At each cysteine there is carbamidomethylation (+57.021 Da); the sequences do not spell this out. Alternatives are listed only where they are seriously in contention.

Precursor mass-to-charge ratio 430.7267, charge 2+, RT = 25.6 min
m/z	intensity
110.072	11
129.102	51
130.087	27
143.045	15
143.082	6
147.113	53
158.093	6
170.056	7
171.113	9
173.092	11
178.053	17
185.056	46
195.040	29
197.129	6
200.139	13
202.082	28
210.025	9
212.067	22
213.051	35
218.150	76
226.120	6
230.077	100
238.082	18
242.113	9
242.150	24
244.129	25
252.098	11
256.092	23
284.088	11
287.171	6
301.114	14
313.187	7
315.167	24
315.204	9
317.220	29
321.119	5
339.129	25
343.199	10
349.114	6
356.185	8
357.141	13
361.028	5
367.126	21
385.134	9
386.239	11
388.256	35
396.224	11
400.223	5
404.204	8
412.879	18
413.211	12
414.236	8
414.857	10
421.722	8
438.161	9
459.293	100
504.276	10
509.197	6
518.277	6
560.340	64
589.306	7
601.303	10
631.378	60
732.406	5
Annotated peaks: 147.11 is y1; 218.15 is y2; 317.22 is y3; 388.26 is y4; 459.29 is y5; 560.34 is y6; 631.38 is y7; 230.08 is b2; 301.11 is b3; 129.10 is y1-H2O; 130.09 is y1-NH3; 200.14 is y2-H2O; 212.07 is b2-H2O; 213.05 is b2-NH3; 284.09 is b3-NH3; 385.13 is b4-NH3; 202.08 is a2; 421.72 is precursor-H2O^2; 143.08 is internal-AA; 171.11 is internal-AV; 173.09 is internal-AT; 226.12 is internal-ATA-H2O; 242.15 is internal-AAV; 244.13 is internal-ATA; 313.19 is internal-AAVA; 315.17 is internal-ATAA; 343.20 is internal-TAAV
Peptide call: DNATAAVAK [very high]
Modifications: none | Molecular formula: C35H61N11O14 | Calculated monoisotopic mass: 859.4399 Da | Error: -1.3 ppm | Bond coverage: 7 of 8 | Peptide ends: one end was not made by the enzyme | Residues whose order the peaks leave open: D1-N2

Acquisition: Peptides were produced with trypsin as the protease. Instrument and fragmentation method: Q Exactive, HCD.